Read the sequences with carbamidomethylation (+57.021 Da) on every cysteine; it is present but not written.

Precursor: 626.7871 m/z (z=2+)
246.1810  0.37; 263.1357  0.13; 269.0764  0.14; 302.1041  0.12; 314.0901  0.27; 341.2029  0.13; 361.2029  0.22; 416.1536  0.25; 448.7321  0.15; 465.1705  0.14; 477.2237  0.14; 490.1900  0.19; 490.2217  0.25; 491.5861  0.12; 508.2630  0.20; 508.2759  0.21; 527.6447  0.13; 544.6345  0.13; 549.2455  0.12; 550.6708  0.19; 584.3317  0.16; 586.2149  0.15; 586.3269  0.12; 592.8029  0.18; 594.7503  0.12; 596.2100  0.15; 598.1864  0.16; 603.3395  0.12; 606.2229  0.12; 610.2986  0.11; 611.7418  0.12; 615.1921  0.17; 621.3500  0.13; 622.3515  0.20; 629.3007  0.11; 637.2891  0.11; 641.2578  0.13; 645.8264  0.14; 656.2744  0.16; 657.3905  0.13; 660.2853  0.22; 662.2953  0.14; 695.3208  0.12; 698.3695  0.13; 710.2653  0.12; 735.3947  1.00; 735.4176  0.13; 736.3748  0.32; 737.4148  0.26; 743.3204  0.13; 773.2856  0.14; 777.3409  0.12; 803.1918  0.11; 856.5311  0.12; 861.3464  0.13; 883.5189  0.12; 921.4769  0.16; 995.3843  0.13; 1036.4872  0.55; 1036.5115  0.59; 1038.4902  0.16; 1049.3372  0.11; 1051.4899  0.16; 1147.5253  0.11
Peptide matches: {"SEDWNIFDVK": "near certain, 99%"}
Mods: none
Chemical formula: C57H81N13O19
Monoisotopic mass: 1251.5772 Da
Mass error: -14.0 ppm
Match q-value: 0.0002
Stretches of unproven order: S1-E2, V9-K10
Peak identities:
246.1810  0.37 "y2"; 263.1357  0.13 "unassigned"; 269.0764  0.14 "unassigned"; 302.1041  0.12 "unassigned"; 314.0901  0.27 "b3-H2O"; 341.2029  0.13 "unassigned"; 361.2029  0.22 "y3"; 416.1536  0.25 "internal DWN"; 448.7321  0.15 "unassigned"; 465.1705  0.14 "unassigned"; 477.2237  0.14 "unassigned"; 490.1900  0.19 "unassigned"; 490.2217  0.25 "unassigned"; 491.5861  0.12 "unassigned"; 508.2630  0.20 "unassigned"; 508.2759  0.21 "y4"; 527.6447  0.13 "unassigned"; 544.6345  0.13 "unassigned"; 549.2455  0.12 "unassigned"; 550.6708  0.19 "unassigned"; 584.3317  0.16 "unassigned"; 586.2149  0.15 "unassigned"; 586.3269  0.12 "unassigned"; 592.8029  0.18 "unassigned"; 594.7503  0.12 "unassigned"; 596.2100  0.15 "unassigned"; 598.1864  0.16 "unassigned"; 603.3395  0.12 "y5-H2O"; 606.2229  0.12 "unassigned"; 610.2986  0.11 "unassigned"; 611.7418  0.12 "unassigned"; 615.1921  0.17 "b5-NH3"; 621.3500  0.13 "y5"; 622.3515  0.20 "unassigned"; 629.3007  0.11 "unassigned"; 637.2891  0.11 "unassigned"; 641.2578  0.13 "unassigned"; 645.8264  0.14 "unassigned"; 656.2744  0.16 "unassigned"; 657.3905  0.13 "unassigned"; 660.2853  0.22 "unassigned"; 662.2953  0.14 "unassigned"; 695.3208  0.12 "unassigned"; 698.3695  0.13 "unassigned"; 710.2653  0.12 "unassigned"; 735.3947  1.00 "y6"; 735.4176  0.13 "unassigned"; 736.3748  0.32 "unassigned"; 737.4148  0.26 "unassigned"; 743.3204  0.13 "unassigned"; 773.2856  0.14 "unassigned"; 777.3409  0.12 "unassigned"; 803.1918  0.11 "unassigned"; 856.5311  0.12 "unassigned"; 861.3464  0.13 "unassigned"; 883.5189  0.12 "unassigned"; 921.4769  0.16 "y7"; 995.3843  0.13 "unassigned"; 1036.4872  0.55 "unassigned"; 1036.5115  0.59 "y8"; 1038.4902  0.16 "unassigned"; 1049.3372  0.11 "unassigned"; 1051.4899  0.16 "unassigned"; 1147.5253  0.11 "y9-H2O"

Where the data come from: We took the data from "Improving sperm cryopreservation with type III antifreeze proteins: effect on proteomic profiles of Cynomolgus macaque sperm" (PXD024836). Recorded for this sample: organism: Macaca fascicularis; material: sperm. Digestion: trypsin. Instrument = timsTOF Pro.